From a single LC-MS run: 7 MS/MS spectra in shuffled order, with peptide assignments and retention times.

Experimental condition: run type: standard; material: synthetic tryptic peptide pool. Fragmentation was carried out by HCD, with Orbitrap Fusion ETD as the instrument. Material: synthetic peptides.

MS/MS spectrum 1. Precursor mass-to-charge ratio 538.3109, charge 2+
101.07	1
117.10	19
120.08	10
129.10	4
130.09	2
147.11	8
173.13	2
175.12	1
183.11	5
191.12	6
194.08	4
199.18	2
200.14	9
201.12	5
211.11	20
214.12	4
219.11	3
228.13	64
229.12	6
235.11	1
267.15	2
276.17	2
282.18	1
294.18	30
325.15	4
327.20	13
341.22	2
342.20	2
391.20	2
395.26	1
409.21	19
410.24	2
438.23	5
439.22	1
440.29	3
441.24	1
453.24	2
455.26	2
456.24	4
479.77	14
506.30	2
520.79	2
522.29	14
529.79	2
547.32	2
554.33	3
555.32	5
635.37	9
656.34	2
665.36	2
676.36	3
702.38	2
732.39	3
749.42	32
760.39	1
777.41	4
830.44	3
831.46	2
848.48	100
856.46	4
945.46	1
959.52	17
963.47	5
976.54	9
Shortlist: {"VQVNLIDFK": "very high, 99%"}
Annotation:
101.07	1	Q immonium
117.10	19	unknown
120.08	10	F immonium
129.10	4	y1-H2O
130.09	2	y1-NH3
147.11	8	y1
173.13	2	unknown
175.12	1	unknown
183.11	5	unknown
191.12	6	unknown
194.08	4	unknown
199.18	2	unknown
200.14	9	a2
201.12	5	int(ID-CO)
211.11	20	b2-NH3
214.12	4	int(VN)
219.11	3	unknown
228.13	64	b2
229.12	6	int(ID)
235.11	1	unknown
267.15	2	unknown
276.17	2	y2-H2O
282.18	1	unknown
294.18	30	y2
325.15	4	unknown
327.20	13	b3
341.22	2	int(NLI)
342.20	2	int(LID)
391.20	2	y3-H2O
395.26	1	unknown
409.21	19	y3
410.24	2	unknown
438.23	5	unknown
439.22	1	unknown
440.29	3	int(VNLI)
441.24	1	b4
453.24	2	unknown
455.26	2	int(QVNL)
456.24	4	int(NLID)
479.77	14	y8-H2O++
506.30	2	unknown
520.79	2	unknown
522.29	14	y4
529.79	2	unknown
547.32	2	unknown
554.33	3	b5
555.32	5	unknown
635.37	9	y5
656.34	2	unknown
665.36	2	unknown
676.36	3	unknown
702.38	2	unknown
732.39	3	y6-NH3
749.42	32	y6
760.39	1	unknown
777.41	4	unknown
830.44	3	unknown
831.46	2	y7-NH3
848.48	100	y7
856.46	4	unknown
945.46	1	unknown
959.52	17	y8-NH3
963.47	5	unknown
976.54	9	y8
tR = 41.5 min

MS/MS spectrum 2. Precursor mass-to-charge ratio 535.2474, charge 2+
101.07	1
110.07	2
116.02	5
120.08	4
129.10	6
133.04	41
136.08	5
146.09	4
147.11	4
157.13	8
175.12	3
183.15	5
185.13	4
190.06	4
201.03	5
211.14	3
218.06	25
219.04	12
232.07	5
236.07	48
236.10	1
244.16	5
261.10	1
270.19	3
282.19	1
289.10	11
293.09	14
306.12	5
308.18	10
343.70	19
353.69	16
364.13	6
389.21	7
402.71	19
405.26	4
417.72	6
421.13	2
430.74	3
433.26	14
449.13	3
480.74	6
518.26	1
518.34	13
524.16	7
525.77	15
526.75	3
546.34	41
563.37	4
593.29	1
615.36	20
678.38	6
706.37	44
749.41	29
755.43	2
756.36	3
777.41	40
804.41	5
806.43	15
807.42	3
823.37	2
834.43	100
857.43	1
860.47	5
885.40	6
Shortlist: {"RLYIC[Carbamidomethyl]AGC[Carbamidomethyl]G": "very high, 99%"}
Annotation:
101.07	1	unknown
110.07	2	unknown
116.02	5	unknown
120.08	4	unknown
129.10	6	unknown
133.04	41	C(cam) immonium
136.08	5	Y immonium
146.09	4	unknown
147.11	4	unknown
157.13	8	unknown
175.12	3	unknown
183.15	5	unknown
185.13	4	unknown
190.06	4	unknown
201.03	5	unknown
211.14	3	unknown
218.06	25	y2-H2O
219.04	12	unknown
232.07	5	int(C[Carbamidomethyl]A)
236.07	48	y2
236.10	1	unknown
244.16	5	unknown
261.10	1	unknown
270.19	3	b2
282.19	1	unknown
289.10	11	int(C[Carbamidomethyl]AG)
293.09	14	y3
306.12	5	unknown
308.18	10	unknown
343.70	19	unknown
353.69	16	b5++
364.13	6	y4
389.21	7	b6++
402.71	19	unknown
405.26	4	a3
417.72	6	b7++
421.13	2	unknown
430.74	3	unknown
433.26	14	b3
449.13	3	int(C[Carbamidomethyl]AGC[Carbamidomethyl])
480.74	6	unknown
518.26	1	unknown
518.34	13	a4
524.16	7	y5
525.77	15	unknown
526.75	3	unknown
546.34	41	b4
563.37	4	unknown
593.29	1	unknown
615.36	20	unknown
678.38	6	a5
706.37	44	b5
749.41	29	a6
755.43	2	unknown
756.36	3	unknown
777.41	40	b6
804.41	5	unknown
806.43	15	a7
807.42	3	a7 isotope
823.37	2	unknown
834.43	100	b7
857.43	1	unknown
860.47	5	unknown
885.40	6	unknown
tR = 26.7 min

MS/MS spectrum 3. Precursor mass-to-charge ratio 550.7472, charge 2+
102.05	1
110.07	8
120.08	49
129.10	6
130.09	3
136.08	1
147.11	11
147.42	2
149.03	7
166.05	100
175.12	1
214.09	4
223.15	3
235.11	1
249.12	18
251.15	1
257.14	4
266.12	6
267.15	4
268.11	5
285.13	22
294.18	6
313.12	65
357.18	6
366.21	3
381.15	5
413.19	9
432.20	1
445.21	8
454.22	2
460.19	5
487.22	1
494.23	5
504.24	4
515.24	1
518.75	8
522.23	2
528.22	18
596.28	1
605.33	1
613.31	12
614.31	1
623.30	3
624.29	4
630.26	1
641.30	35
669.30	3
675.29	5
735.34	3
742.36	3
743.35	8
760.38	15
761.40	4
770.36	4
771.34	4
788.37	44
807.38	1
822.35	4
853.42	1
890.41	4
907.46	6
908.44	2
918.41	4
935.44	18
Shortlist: {"FHQDLFFM[Oxidation]": "very high, 99%"}
Annotation:
102.05	1	y1-CH4SO
110.07	8	H immonium
120.08	49	F immonium
129.10	6	unknown
130.09	3	unknown
136.08	1	unknown
147.11	11	unknown
147.42	2	unknown
149.03	7	unknown
166.05	100	y1
175.12	1	unknown
214.09	4	unknown
223.15	3	unknown
235.11	1	unknown
249.12	18	y2-CH4SO
251.15	1	unknown
257.14	4	a2
266.12	6	int(HQ)
267.15	4	unknown
268.11	5	unknown
285.13	22	b2
294.18	6	unknown
313.12	65	y2
357.18	6	int(QDL)
366.21	3	unknown
381.15	5	int(HQD)
413.19	9	b3
432.20	1	unknown
445.21	8	unknown
454.22	2	unknown
460.19	5	y3
487.22	1	unknown
494.23	5	int(HQDL)
504.24	4	int(QDLF)
515.24	1	unknown
518.75	8	precursor-CH4SO++
522.23	2	unknown
528.22	18	b4
596.28	1	unknown
605.33	1	unknown
613.31	12	a5
614.31	1	a5 isotope
623.30	3	b5-H2O
624.29	4	unknown
630.26	1	unknown
641.30	35	b5
669.30	3	unknown
675.29	5	unknown
735.34	3	unknown
742.36	3	unknown
743.35	8	unknown
760.38	15	a6
761.40	4	unknown
770.36	4	b6-H2O
771.34	4	b6-NH3
788.37	44	b6
807.38	1	unknown
822.35	4	unknown
853.42	1	unknown
890.41	4	unknown
907.46	6	a7
908.44	2	unknown
918.41	4	b7-NH3
935.44	18	b7
tR = 42.1 min

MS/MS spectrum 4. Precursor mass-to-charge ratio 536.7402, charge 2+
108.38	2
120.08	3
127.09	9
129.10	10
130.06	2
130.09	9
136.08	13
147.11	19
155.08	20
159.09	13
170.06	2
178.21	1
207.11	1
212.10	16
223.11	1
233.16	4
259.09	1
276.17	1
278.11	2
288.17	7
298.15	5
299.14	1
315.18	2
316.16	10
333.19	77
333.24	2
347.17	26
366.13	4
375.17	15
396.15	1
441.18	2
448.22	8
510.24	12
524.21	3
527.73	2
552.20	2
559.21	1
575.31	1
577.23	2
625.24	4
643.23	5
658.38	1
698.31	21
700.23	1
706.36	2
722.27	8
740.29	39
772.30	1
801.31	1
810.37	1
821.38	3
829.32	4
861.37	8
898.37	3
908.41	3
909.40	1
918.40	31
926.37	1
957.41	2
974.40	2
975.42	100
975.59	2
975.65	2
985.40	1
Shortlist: {"PGGYYSDWK": "very high, 99%"}
Annotation:
108.38	2	unknown
120.08	3	unknown
127.09	9	a2
129.10	10	y1-H2O
130.06	2	unknown
130.09	9	y1-NH3
136.08	13	Y immonium
147.11	19	y1
155.08	20	b2
159.09	13	W immonium
170.06	2	unknown
178.21	1	unknown
207.11	1	unknown
212.10	16	b3
223.11	1	unknown
233.16	4	unknown
259.09	1	unknown
276.17	1	unknown
278.11	2	int(GGY)
288.17	7	unknown
298.15	5	unknown
299.14	1	unknown
315.18	2	y2-H2O
316.16	10	y2-NH3
333.19	77	y2
333.24	2	unknown
347.17	26	a4
366.13	4	int(YSD)
375.17	15	b4
396.15	1	unknown
441.18	2	int(GGYY)
448.22	8	y3
510.24	12	unknown
524.21	3	unknown
527.73	2	precursor-H2O++
552.20	2	int(YSDW)
559.21	1	unknown
575.31	1	unknown
577.23	2	unknown
625.24	4	unknown
643.23	5	unknown
658.38	1	unknown
698.31	21	y5
700.23	1	unknown
706.36	2	unknown
722.27	8	b7-H2O
740.29	39	b7
772.30	1	unknown
801.31	1	unknown
810.37	1	unknown
821.38	3	unknown
829.32	4	unknown
861.37	8	y6
898.37	3	a8
908.41	3	unknown
909.40	1	unknown
918.40	31	y7
926.37	1	b8
957.41	2	y8-H2O
974.40	2	unknown
975.42	100	y8
975.59	2	unknown
975.65	2	unknown
985.40	1	unknown
tR = 27.4 min

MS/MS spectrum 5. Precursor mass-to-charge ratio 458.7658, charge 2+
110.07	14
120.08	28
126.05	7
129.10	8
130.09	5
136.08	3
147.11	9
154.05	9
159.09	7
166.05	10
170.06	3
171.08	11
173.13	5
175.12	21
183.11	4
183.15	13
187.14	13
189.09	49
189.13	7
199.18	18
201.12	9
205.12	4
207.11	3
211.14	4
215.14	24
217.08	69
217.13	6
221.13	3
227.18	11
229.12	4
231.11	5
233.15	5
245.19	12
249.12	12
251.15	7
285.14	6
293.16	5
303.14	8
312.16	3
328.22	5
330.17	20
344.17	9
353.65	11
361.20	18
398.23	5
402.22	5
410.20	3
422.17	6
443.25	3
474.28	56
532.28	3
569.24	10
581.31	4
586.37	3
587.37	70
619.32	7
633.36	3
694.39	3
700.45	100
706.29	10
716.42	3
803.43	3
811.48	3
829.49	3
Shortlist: {"SELLLWR": "very high, 98%"}
Annotation:
110.07	14	unknown
120.08	28	unknown
126.05	7	unknown
129.10	8	unknown
130.09	5	unknown
136.08	3	unknown
147.11	9	unknown
154.05	9	unknown
159.09	7	W immonium
166.05	10	unknown
170.06	3	unknown
171.08	11	unknown
173.13	5	unknown
175.12	21	y1
183.11	4	unknown
183.15	13	unknown
187.14	13	unknown
189.09	49	a2
189.13	7	unknown
199.18	18	int(LL-CO)
201.12	9	unknown
205.12	4	unknown
207.11	3	unknown
211.14	4	unknown
215.14	24	unknown
217.08	69	b2
217.13	6	unknown
221.13	3	unknown
227.18	11	int(LL)
229.12	4	unknown
231.11	5	unknown
233.15	5	unknown
245.19	12	unknown
249.12	12	unknown
251.15	7	unknown
285.14	6	unknown
293.16	5	unknown
303.14	8	unknown
312.16	3	b3-H2O
328.22	5	unknown
330.17	20	b3
344.17	9	y2-NH3
353.65	11	unknown
361.20	18	y2
398.23	5	unknown
402.22	5	unknown
410.20	3	unknown
422.17	6	unknown
443.25	3	b4
474.28	56	y3
532.28	3	unknown
569.24	10	unknown
581.31	4	unknown
586.37	3	unknown
587.37	70	y4
619.32	7	unknown
633.36	3	unknown
694.39	3	unknown
700.45	100	y5
706.29	10	unknown
716.42	3	unknown
803.43	3	unknown
811.48	3	y6-H2O
829.49	3	y6
tR = 43.1 min

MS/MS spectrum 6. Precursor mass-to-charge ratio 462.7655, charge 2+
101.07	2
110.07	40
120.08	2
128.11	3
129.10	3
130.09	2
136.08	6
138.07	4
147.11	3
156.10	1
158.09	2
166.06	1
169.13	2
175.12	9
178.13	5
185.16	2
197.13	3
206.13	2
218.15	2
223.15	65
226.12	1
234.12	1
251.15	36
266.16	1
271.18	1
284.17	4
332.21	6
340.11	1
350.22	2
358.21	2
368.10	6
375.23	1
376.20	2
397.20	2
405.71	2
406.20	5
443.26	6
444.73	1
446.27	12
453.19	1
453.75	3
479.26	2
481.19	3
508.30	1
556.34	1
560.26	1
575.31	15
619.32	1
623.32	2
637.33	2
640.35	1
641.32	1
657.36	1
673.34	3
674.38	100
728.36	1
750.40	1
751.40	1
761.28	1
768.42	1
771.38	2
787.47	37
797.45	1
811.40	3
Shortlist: {"HIVEASIR": "very high, 99%"}
Annotation:
101.07	2	unknown
110.07	40	H immonium
120.08	2	unknown
128.11	3	unknown
129.10	3	unknown
130.09	2	unknown
136.08	6	unknown
138.07	4	unknown
147.11	3	unknown
156.10	1	unknown
158.09	2	y1-NH3
166.06	1	unknown
169.13	2	unknown
175.12	9	y1
178.13	5	unknown
185.16	2	unknown
197.13	3	unknown
206.13	2	unknown
218.15	2	unknown
223.15	65	a2
226.12	1	unknown
234.12	1	unknown
251.15	36	b2
266.16	1	unknown
271.18	1	y2-NH3
284.17	4	unknown
332.21	6	b3-H2O
340.11	1	unknown
350.22	2	b3
358.21	2	y3-NH3
368.10	6	unknown
375.23	1	y3
376.20	2	unknown
397.20	2	unknown
405.71	2	unknown
406.20	5	unknown
443.26	6	unknown
444.73	1	unknown
446.27	12	y4
453.19	1	unknown
453.75	3	unknown
479.26	2	b4
481.19	3	unknown
508.30	1	unknown
556.34	1	unknown
560.26	1	unknown
575.31	15	y5
619.32	1	b6-H2O
623.32	2	unknown
637.33	2	b6
640.35	1	unknown
641.32	1	unknown
657.36	1	y6-NH3
673.34	3	unknown
674.38	100	y6
728.36	1	unknown
750.40	1	unknown
751.40	1	unknown
761.28	1	unknown
768.42	1	unknown
771.38	2	unknown
787.47	37	y7
797.45	1	unknown
811.40	3	unknown
tR = 18.4 min

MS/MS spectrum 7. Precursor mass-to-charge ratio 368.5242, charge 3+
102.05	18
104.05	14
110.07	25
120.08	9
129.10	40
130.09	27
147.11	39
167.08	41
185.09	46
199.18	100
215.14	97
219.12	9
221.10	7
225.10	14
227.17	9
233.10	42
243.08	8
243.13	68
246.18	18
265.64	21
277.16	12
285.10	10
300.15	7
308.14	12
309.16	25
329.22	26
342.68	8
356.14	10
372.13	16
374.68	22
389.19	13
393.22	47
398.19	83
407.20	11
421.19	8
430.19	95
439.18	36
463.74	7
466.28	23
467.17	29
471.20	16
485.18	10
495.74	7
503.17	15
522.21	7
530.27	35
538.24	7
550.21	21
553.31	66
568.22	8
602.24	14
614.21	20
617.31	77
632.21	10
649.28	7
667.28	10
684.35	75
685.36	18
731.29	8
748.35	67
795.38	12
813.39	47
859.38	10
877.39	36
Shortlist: {"IIEMSHM[Oxidation]VK": "very high, 99%"}
Annotation:
102.05	18	E immonium
104.05	14	M immonium
110.07	25	H immonium
120.08	9	unknown
129.10	40	y1-H2O
130.09	27	y1-NH3
147.11	39	y1
167.08	41	unknown
185.09	46	unknown
199.18	100	a2
215.14	97	unknown
219.12	9	unknown
221.10	7	unknown
225.10	14	unknown
227.17	9	b2
233.10	42	unknown
243.08	8	unknown
243.13	68	unknown
246.18	18	y2
265.64	21	y4++
277.16	12	y5-CH4SO++
285.10	10	unknown
300.15	7	y5-H2O++
308.14	12	unknown
309.16	25	y5++
329.22	26	y3-CH4SO
342.68	8	y6-CH4SO++
356.14	10	int(MSH)
372.13	16	int(SHM[Oxidation])
374.68	22	y6++
389.19	13	unknown
393.22	47	y3
398.19	83	unknown
407.20	11	unknown
421.19	8	unknown
430.19	95	y7-H2O++
439.18	36	unknown
463.74	7	y8-CH4SO++
466.28	23	y4-CH4SO
467.17	29	unknown
471.20	16	int(SHM[Oxidation]V)
485.18	10	int(EMSH)
495.74	7	y8++
503.17	15	int(MSHM[Oxidation])
522.21	7	unknown
530.27	35	y4
538.24	7	unknown
550.21	21	unknown
553.31	66	y5-CH4SO
568.22	8	unknown
602.24	14	unknown
614.21	20	unknown
617.31	77	y5
632.21	10	unknown
649.28	7	unknown
667.28	10	unknown
684.35	75	y6-CH4SO
685.36	18	y6-CH4SO isotope
731.29	8	unknown
748.35	67	y6
795.38	12	unknown
813.39	47	y7-CH4SO
859.38	10	y7-H2O
877.39	36	y7
tR = 18.9 min